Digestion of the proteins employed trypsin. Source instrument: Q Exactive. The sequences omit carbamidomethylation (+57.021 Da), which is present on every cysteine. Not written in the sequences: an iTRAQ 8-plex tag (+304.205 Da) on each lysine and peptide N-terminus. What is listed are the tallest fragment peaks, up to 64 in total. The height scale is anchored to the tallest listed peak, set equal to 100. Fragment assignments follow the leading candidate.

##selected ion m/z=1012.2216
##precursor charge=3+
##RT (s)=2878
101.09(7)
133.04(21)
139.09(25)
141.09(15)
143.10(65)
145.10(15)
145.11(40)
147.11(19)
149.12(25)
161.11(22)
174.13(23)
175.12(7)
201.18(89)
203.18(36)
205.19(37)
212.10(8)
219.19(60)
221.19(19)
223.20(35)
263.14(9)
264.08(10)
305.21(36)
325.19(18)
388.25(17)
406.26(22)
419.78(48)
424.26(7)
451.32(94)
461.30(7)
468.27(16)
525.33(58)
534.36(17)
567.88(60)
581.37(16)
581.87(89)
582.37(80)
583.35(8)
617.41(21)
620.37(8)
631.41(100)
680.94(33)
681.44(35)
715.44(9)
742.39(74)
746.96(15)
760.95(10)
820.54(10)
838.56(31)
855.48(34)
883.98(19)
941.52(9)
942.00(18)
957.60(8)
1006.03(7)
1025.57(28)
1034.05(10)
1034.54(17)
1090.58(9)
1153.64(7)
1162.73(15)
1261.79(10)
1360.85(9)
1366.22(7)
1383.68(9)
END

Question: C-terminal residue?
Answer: Lysine, symbol K.

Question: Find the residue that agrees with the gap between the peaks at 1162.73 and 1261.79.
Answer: The step is 99.06; valine (V) has residue mass 99.07 and matches it.

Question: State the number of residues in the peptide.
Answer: 18 residues.

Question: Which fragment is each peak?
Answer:
451.32	y1
582.37	y2
742.39	y3
855.48	y4
1025.57	y6
1153.64	y7
1383.68	y9
406.26	b1
838.56	b2
419.78	b2^2
525.33	b4^2
1162.73	b5
581.87	b5^2
1261.79	b6
631.41	b6^2
680.94	b7^2
760.95	b8^2
883.98	b10^2
941.52	b11^2
1034.05	b13^2
1090.58	b14^2
820.54	b2-18
212.10	internal PN
325.19	internal PNL
424.26	internal PNLV
133.04	C(cam) immonium
305.21	cleaved tag
681.44	b7^2 13C
1034.54	b13^2 13C

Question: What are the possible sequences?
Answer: TKPNLVVCMDDQGLICMK
Confidence: 90%

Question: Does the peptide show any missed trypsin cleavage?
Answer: It has none.

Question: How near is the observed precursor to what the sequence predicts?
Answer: The calculated m/z comes out at 1012.2157, for an error of +5.9 ppm.